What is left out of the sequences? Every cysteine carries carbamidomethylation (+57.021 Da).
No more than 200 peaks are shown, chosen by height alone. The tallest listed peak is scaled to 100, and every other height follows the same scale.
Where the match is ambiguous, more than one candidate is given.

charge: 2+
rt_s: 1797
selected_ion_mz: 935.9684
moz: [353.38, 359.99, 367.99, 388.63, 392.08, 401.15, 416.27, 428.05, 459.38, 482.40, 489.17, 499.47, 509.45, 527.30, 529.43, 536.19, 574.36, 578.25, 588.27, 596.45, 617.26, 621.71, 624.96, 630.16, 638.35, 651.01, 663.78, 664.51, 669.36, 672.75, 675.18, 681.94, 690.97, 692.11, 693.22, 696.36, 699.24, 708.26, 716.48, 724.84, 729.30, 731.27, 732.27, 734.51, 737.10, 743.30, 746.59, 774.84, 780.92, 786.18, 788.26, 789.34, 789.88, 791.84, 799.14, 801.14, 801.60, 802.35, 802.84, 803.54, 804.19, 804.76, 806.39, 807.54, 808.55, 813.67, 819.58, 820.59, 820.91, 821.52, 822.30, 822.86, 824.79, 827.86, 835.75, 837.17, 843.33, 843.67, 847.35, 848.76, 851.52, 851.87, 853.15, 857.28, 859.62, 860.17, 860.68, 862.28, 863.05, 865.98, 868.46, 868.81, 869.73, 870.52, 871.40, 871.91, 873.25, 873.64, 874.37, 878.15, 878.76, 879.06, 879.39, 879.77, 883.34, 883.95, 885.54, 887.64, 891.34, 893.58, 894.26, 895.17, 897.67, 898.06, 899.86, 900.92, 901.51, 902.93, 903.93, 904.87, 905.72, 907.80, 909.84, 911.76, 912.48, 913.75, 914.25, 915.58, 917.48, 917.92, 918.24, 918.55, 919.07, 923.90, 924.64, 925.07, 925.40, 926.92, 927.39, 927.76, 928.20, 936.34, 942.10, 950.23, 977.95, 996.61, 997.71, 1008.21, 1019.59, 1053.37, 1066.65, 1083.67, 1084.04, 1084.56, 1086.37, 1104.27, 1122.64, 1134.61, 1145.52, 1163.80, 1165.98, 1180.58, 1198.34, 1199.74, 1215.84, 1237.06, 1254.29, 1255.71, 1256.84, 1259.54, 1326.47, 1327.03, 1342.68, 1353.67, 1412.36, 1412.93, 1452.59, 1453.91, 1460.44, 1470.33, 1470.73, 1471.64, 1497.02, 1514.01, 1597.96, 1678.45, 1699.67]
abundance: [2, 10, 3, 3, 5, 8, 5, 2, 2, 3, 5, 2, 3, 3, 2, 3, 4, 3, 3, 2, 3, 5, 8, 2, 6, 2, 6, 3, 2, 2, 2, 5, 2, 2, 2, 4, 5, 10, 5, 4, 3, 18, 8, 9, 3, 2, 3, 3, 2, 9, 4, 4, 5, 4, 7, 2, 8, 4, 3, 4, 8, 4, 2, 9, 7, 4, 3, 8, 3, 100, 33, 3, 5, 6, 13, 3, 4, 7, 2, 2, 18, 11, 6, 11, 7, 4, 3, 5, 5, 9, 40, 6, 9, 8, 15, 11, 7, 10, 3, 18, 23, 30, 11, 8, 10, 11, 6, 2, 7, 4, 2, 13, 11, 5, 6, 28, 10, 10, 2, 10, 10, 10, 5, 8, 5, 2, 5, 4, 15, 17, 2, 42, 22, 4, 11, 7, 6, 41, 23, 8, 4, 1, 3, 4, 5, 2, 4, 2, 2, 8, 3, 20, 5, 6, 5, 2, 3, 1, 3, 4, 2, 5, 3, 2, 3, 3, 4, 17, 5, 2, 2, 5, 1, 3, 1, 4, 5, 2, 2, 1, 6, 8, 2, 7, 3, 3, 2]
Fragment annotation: 617.26 = y5+, 731.27 = y6+, 868.46 = y7+, 996.61 = y8+, 1083.67 = y9+, 1255.71 = y11+, 807.54 = y15++, 871.40 = y17++, 788.26 = b9+, 1470.73 = b15+, 851.52 = y7-NH3+, 527.30 = b6-H2O+, 857.28 = b10-H2O+, 1122.64 = b12-H2O+, 1452.59 = b15-H2O+, 588.27 = a7+, 926.92 = parent-H2O++, 732.27 = y6+ M+1, 1256.84 = y11+ M+1
Interpretation: EAGTSVAGDSKHNTDILR, 0.99
Modifications: none | Elemental formula: C76H127N25O30 | Error: +2.2 ppm | Share of listed intensity explained: 18% | Backbone bonds with an ion: 9 of 17 | Order taken from the database: A2-G3, T4-A7, G8-D9, T14-D15, I16-R18

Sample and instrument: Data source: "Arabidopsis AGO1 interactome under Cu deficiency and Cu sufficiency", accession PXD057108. Sample: Arabidopsis thaliana. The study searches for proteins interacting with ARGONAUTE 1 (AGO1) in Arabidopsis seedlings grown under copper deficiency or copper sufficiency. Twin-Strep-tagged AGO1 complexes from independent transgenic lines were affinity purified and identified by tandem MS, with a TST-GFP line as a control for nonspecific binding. Proteins were proteolysed with trypsin. Spectra were recorded on Orbitrap Fusion using CID fragmentation. Fragments were measured at unit resolution, so match them within 0.5 m/z.